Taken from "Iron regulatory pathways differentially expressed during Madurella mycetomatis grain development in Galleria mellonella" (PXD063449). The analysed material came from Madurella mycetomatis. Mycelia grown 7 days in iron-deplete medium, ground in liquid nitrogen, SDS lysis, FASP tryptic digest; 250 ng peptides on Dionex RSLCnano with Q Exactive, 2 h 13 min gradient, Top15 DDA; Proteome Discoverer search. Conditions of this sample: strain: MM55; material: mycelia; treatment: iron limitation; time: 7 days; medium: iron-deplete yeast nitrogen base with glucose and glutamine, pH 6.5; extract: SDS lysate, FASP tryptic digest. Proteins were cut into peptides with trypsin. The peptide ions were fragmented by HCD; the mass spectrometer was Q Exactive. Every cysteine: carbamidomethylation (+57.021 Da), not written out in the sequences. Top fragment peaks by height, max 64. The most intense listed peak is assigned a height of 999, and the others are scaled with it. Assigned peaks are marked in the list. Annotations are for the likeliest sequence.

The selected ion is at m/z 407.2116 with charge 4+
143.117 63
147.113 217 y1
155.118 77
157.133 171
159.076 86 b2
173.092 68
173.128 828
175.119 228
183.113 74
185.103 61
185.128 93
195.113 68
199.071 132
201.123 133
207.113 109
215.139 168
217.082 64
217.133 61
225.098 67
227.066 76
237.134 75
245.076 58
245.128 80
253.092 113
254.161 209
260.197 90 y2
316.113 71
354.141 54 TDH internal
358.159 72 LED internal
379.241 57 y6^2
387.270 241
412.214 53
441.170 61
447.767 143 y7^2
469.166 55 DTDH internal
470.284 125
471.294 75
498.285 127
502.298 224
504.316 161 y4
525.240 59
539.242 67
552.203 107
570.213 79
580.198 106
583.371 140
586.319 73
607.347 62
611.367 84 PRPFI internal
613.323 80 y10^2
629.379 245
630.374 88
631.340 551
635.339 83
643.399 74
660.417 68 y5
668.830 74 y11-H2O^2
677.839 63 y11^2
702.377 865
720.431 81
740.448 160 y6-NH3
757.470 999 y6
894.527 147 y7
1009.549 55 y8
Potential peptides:
1. ASLEDTDHPRPFIK (confident, 99%)
Modified residues: none
Theoretical neutral mass: 1624.8209 Da
Error: -2.2 ppm
Bonds covered: 10 of 13
Measured neutral mass: 1624.817 Da
Residues the ladder does not order: A1-S2, D5-T6, P11-F12